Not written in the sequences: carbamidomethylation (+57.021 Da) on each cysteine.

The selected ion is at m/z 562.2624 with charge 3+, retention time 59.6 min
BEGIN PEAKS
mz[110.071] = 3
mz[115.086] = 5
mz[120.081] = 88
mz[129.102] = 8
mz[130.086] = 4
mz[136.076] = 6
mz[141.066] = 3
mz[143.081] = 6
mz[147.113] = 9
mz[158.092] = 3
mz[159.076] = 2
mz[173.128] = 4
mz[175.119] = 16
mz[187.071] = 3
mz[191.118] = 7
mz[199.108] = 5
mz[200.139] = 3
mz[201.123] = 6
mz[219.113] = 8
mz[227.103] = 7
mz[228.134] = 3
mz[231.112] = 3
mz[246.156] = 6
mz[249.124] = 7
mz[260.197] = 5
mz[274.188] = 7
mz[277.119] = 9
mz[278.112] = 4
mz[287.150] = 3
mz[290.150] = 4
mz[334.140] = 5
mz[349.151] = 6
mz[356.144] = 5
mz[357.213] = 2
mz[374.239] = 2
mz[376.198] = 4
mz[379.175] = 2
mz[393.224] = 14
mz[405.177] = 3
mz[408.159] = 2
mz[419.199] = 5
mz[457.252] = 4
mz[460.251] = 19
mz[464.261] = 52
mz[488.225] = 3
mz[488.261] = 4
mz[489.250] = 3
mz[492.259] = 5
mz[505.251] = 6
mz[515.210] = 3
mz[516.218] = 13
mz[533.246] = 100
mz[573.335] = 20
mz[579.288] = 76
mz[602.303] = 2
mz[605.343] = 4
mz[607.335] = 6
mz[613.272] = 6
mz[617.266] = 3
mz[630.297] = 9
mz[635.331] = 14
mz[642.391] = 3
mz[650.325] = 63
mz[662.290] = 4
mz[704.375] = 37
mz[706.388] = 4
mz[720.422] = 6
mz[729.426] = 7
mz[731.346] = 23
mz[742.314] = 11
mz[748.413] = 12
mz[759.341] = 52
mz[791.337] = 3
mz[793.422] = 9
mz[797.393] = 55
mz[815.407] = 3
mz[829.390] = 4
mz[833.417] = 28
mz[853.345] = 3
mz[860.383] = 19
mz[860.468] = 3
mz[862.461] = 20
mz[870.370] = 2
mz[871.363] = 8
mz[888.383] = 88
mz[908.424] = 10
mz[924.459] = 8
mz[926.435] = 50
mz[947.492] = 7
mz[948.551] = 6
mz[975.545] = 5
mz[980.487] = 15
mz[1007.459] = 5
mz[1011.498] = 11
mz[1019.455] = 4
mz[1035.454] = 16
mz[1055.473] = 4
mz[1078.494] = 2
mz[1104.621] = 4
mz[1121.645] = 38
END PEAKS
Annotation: 175.119 (y1 +R), 246.156 (y2 +A), 393.224 (y3 +F), 464.261 (y4 +A), 579.288 (y5 +D), 290.150 (y5(2+)), 650.325 (y6 +A), 797.393 (y7 +F), 926.435 (y8 +E), 1055.473 (y9 +E), 419.199 (b3 +FRD), 533.246 (b4 +N), 630.297 (b5 +P), 759.341 (b6 +E), 888.383 (b7 +E), 1035.454 (b8 +F), 158.092 (y1-17), 376.198 (y3-17), 908.424 (y8-18), 287.150 (b2-17), 516.218 (b4-17), 613.272 (b5-17), 742.314 (b6-17), 870.370 (b7-18), 871.363 (b7-17), 505.251 (a4), 602.303 (a5), 731.346 (a6), 860.383 (a7), 1007.459 (a8), 159.076 (int(AD-28)), 187.071 (int(AD)), 191.118 (int(FA-28)), 199.108 (int(PE-28)), 219.113 (int(FA)), 227.103 (int(PE)), 249.124 (int(EF-28)), 277.119 (int(EF)), 334.140 (int(FAD)), 356.144 (int(PEE)), 405.177 (int(FADA)), 120.081 (F immonium)
Candidate: FRDNPEEFADAFAR
ID confidence: high
PTMs: none | Formula: C75H105N21O24 | Calculated mass: 1683.7641 Da | Precursor mass error: +0.7 ppm | Neutral mass: 1683.765 Da
Likely co-fragmented peptide: RSPFFINLK (2+, m/z 561.33): 147.113 (y1), 260.197 (y2), 374.239 (y3), 488.261 (b4), 635.331 (b5), 748.413 (b6), 862.461 (b7), 975.545 (b8)

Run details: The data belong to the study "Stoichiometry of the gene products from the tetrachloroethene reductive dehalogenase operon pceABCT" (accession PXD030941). The peptides result from digestion with trypsin. Mass spectrometer used: Orbitrap Exploris 480.